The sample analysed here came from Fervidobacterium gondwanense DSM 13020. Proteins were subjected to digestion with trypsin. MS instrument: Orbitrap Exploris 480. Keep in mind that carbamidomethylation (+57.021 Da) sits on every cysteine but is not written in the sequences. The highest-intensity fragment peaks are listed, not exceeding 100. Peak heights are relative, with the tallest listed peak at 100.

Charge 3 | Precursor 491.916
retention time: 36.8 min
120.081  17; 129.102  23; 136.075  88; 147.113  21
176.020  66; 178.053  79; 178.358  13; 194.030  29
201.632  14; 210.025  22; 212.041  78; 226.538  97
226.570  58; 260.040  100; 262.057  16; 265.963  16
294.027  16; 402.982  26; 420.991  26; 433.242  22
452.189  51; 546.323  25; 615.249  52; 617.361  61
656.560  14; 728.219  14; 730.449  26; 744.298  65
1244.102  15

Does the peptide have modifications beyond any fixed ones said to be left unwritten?
Modifications to report: none.

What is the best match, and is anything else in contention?
HADAGYEIAINTAK
Estimated confidence: firm, 99%
Close rivals: none

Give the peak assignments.
y1-H2O 129.102; Imm-Y 136.075; y1 147.113; y4 433.242; b5 452.189; y5 546.323; b6 615.249; y6 617.361; y7 730.449; b7 744.298

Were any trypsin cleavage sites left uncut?
No missed cleavages.

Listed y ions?
y1, y4, y5, y6 and y7.